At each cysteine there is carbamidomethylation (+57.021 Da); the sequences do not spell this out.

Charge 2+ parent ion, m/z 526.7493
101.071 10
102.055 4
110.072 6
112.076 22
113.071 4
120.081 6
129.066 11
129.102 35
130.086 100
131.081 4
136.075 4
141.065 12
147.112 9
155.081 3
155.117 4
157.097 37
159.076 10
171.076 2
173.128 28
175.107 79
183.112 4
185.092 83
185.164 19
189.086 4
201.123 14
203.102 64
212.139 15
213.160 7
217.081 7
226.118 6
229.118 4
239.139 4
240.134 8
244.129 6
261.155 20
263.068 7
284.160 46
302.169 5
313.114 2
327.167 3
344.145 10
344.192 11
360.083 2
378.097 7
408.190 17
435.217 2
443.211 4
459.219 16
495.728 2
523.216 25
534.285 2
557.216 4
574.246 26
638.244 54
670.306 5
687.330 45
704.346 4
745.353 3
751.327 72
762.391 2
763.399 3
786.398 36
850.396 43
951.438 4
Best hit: TTVLDDM[Oxidation]NK (99%)
Mods: oxidation on M7
Calculated monoisotopic mass: 1051.4856 Da
Cleavages seen: 8 of 8
Protein: Uncharacterized protein (D9Q98_001862, A0A9D4TV81)
Taxon: Chlorella vulgaris
Neutral mass: 1051.484 Da
Marked peaks: {"y1-NH3": 130.086, "b2-H2O": 185.092, "a2": 175.107, "y6": 751.327, "b2": 203.102, "y5": 638.244, "b3-H2O": 284.160, "y6-CH4SO": 687.330, "y7": 850.396, "y7-CH4SO": 786.398, "y1-H2O": 129.102, "internal TV-CO": 173.128, "y5-CH4SO": 574.246, "y4": 523.216, "y2": 261.155, "internal VL-CO": 185.164, "y3": 408.190, "y4-CH4SO": 459.219, "internal TV": 201.123, "y3-CH4SO": 344.192, "internal LDD": 344.145, "y1": 147.112, "internal VL": 213.160, "internal DM[Oxidation]": 263.068, "internal DDM[Oxidation]": 378.097, "y2-NH3": 244.129, "b3": 302.169, "internal VLDD": 443.211, "y8": 951.438, "internal LD": 229.118, "internal TV-H2O": 183.112}

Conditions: The analysed material came from Chlorella vulgaris. Recorded for this sample: material: whole cells; treatment: spark discharge; extract: pellet; time: directly processed. Proteolytic enzyme: trypsin. The mass spectrometer used was Q Exactive, with HCD as the fragmentation method.